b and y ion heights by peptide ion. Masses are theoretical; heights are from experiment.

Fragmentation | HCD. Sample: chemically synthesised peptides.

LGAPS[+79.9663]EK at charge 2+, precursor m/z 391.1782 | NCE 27
147.113|24 <y1>
171.113|100 <b2>
242.150|25 <b3>
270.607|6 <y4(2+)>
276.155|16 <y2>
306.125|6 <y5(2+)>
540.207|27 <y4>
611.244|24 <y5>
668.265|97 <y6>

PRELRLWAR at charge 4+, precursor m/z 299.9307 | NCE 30
127.584|3 <b2(2+)>
175.119|66 <y1>
192.106|4 <b3(2+)>
218.134|4 <b5(3+)>
246.156|100 <y2>
254.161|27 <b2>
272.173|3 <y6(3+)>
326.698|66 <b5(2+)>
341.535|2 <b8(3+)>
351.214|22 <y5(2+)>
367.221|80 <y8(3+)>
383.204|13 <b3>
383.240|3 <b6(2+)>
407.756|39 <y6(2+)>
432.235|40 <y3>
472.277|32 <y7(2+)>
476.280|1 <b7(2+)>
496.288|8 <b4>
545.319|22 <y4>
652.389|3 <b5>

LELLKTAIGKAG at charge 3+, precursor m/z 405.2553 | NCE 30
147.076|24 <y2>
243.134|100 <b2>
275.171|21 <y3>
299.202|16 <b5(2+)>
332.193|61 <y4>
356.218|11 <b3>
373.232|42 <y8(2+)>
429.774|11 <y9(2+)>
445.277|30 <y5>
486.316|32 <y10(2+)>
516.314|23 <y6>
550.837|23 <y11(2+)>
617.362|62 <y7>
745.457|39 <y8>
769.482|8 <b7>
858.541|9 <y9>

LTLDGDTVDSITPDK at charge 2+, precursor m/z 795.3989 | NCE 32
147.113|18 <y1>
215.139|58 <b2>
262.140|15 <y2>
359.193|100 <y3>
443.250|5 <b4>
460.240|89 <y4>
573.324|5 <y5>
615.298|3 <b6>
660.356|40 <y6>
775.383|31 <y7>
874.452|17 <y8>
930.441|3 <b9>
975.499|26 <y9>
1017.474|4 <b10>
1090.526|9 <y10>
1147.548|44 <y11>
1262.575|55 <y12>
1375.659|31 <y13>
1476.706|7 <y14>

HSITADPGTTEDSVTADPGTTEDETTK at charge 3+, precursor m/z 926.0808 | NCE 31
147.113|2 <y1>
225.098|7 <b2>
248.160|2 <y2>
338.182|2 <b3>
349.208|3 <y3>
478.251|3 <y4>
510.267|3 <b5>
539.749|26 <y10(2+)>
593.278|4 <y5>
625.294|56 <b6>
656.786|3 <b13(2+)>
722.320|3 <y6>
756.844|3 <b15(2+)>
779.368|4 <b8>
823.368|7 <y7>
880.416|13 <b9>
924.416|7 <y8>
981.437|15 <y9>
1078.490|100 <y10>
1110.506|4 <b11>
1193.517|24 <y11>
1225.533|6 <b12>
1264.554|12 <y12>
1312.565|7 <b13>
1365.602|23 <y13>
1464.670|2 <y14>

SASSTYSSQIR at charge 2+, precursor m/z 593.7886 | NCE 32
159.076|53 <b2>
175.119|14 <y1>
246.108|14 <b3>
288.203|8 <y2>
377.198|3 <y6(2+)>
416.262|5 <y3>
503.294|25 <y4>
590.326|97 <y5>
753.389|100 <y6>
854.437|61 <y7>
941.469|55 <y8>
1028.501|65 <y9>

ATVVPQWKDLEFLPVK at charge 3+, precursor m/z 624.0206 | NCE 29
147.113|4 <y1>
173.092|13 <b2>
272.160|7 <b3>
343.234|22 <y3>
371.229|4 <b4>
456.318|2 <y4>
603.386|3 <y5>
637.861|2 <y10(2+)>
701.890|2 <y11(2+)>
732.429|3 <y6>
750.417|100 <y12(2+)>
799.951|26 <y13(2+)>
845.513|2 <y7>
849.485|16 <y14(2+)>
900.009|2 <y15(2+)>
960.540|5 <y8>
1088.635|4 <y9>
1274.714|6 <y10>
1499.826|2 <y12>

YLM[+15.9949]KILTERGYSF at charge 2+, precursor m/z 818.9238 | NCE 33
166.086|4 <y1>
253.118|7 <y2>
277.155|24 <b2>
424.190|16 <b3>
552.285|8 <b4>
582.826|1 <b9(2+)>
607.332|9 <y10(2+)>
611.337|1 <b10(2+)>
629.304|10 <y5>
665.369|14 <b5>
680.850|15 <y11(2+)>
692.868|3 <b11(2+)>
736.384|3 <b12(2+)>
737.392|7 <y12(2+)>
758.347|10 <y6>
859.394|41 <y7>
972.479|100 <y8>
1085.563|68 <y9>
1213.658|34 <y10>
1360.693|7 <y11>

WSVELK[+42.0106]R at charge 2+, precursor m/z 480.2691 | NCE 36
175.119|30 <y1>
274.119|8 <b2>
345.224|17 <y2>
458.309|41 <y3>
587.351|67 <y4>
686.420|67 <y5>
773.452|100 <y6>

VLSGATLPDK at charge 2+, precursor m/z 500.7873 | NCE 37
147.113|9 <y1>
213.160|18 <b2>
262.140|10 <y2>
300.192|1 <b3>
359.193|100 <y3>
472.277|10 <y4>
573.324|5 <y5>
644.361|3 <y6>
701.383|7 <y7>
788.415|28 <y8>
901.499|4 <y9>